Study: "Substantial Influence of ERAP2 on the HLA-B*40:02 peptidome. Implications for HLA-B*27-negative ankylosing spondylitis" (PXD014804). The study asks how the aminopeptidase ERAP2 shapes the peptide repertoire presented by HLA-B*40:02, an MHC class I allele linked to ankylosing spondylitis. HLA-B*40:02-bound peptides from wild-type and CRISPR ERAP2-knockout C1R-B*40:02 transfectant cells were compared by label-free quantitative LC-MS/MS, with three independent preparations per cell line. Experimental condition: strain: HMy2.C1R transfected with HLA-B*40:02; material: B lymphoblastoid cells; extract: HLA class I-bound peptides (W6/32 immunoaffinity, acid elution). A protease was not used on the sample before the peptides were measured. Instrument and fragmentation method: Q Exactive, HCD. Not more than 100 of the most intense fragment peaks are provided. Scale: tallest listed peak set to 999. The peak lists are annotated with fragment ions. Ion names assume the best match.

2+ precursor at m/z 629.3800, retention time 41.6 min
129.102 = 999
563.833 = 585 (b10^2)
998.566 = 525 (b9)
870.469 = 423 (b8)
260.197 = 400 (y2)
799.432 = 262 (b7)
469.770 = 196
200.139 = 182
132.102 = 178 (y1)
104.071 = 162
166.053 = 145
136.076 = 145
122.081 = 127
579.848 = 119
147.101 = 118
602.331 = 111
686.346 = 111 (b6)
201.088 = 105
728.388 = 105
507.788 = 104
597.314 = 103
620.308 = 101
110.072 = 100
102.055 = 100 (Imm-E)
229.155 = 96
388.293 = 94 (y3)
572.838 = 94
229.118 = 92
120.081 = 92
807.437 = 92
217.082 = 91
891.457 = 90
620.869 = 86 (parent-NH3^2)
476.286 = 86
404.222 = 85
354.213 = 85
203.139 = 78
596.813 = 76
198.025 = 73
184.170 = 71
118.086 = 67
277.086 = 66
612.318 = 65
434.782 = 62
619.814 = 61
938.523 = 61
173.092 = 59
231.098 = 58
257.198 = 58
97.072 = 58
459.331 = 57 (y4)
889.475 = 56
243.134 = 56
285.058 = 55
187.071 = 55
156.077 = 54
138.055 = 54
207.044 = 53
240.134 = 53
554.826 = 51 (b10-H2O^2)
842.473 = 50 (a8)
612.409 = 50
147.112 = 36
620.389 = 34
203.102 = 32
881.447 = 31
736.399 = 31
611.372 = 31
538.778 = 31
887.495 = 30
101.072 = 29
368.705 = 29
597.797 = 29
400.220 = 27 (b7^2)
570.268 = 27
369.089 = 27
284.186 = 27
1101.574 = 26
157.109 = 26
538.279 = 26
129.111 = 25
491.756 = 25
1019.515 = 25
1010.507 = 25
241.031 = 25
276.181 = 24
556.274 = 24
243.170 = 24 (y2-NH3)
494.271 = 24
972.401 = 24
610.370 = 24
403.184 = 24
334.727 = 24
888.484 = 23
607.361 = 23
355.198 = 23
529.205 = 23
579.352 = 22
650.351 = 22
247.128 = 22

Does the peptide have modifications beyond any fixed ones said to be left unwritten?
No, none.

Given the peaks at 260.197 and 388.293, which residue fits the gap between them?
Gap of 128.096 observed, consistent with residue mass 128.095 for lysine (K).

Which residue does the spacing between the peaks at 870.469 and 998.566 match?
The two peaks differ by 128.097; this matches lysine (K), residue mass 128.095.

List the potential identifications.
REAESLIAKKI
Confidence: 0.99
Alternatives: none